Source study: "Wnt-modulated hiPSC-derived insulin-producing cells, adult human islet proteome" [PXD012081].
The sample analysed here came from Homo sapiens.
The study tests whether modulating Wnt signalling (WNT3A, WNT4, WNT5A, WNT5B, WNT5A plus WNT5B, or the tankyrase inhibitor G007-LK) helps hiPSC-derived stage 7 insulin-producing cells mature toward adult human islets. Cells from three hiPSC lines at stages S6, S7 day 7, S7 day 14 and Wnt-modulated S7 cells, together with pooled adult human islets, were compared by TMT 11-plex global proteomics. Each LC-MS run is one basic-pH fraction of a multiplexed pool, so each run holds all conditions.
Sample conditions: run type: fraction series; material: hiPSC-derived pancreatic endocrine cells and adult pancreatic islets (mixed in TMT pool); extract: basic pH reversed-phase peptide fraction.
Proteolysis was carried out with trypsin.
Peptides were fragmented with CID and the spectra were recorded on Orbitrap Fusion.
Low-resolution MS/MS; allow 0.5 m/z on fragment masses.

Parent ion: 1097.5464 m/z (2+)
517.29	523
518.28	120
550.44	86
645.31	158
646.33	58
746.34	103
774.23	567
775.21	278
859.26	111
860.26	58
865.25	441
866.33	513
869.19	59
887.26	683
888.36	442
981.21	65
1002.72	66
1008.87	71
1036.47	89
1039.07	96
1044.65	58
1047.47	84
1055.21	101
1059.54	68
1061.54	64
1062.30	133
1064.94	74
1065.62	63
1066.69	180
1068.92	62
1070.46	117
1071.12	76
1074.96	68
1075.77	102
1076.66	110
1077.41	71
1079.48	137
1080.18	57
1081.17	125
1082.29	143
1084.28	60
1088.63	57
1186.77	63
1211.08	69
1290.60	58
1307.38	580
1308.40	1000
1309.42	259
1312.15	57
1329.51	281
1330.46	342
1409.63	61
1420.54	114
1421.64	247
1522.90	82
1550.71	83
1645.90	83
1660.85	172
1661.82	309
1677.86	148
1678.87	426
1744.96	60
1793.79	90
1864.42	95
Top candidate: (+229.16)-TADQEIPETDWEVYLR, probability 0.90
Calculated monoisotopic mass: 2193.0793 Da; Bonds covered: 7 of 15; From protein: Replication factor C subunit 3 (RFC3, P40938); Protein positions: 241-256; Termini: one end was not made by the enzyme; Order not fixed by the main ion series: T1-D3, P7-E8, T9-D10, W11-E12, V13-R16
Annotated peaks: b_3 at 517.29 | b_3 M+1 at 518.28 | y_4 at 550.44 | b_4 at 645.31 | b_4 M+1 at 646.33 | a_5 at 746.34 | b_5 at 774.23 | b_5 M+1 at 775.21 | a_6 at 859.26 | y_6 at 865.25 | b_6-18 at 869.19 | b_6 at 887.26 | b_6 M+1 at 888.36 | y_8 at 1081.17 | p-18^2 at 1088.63 | y_10-17 at 1290.60 | y_10 at 1307.38 | b_10 at 1329.51 | y_11 at 1420.54 | y_13 at 1677.86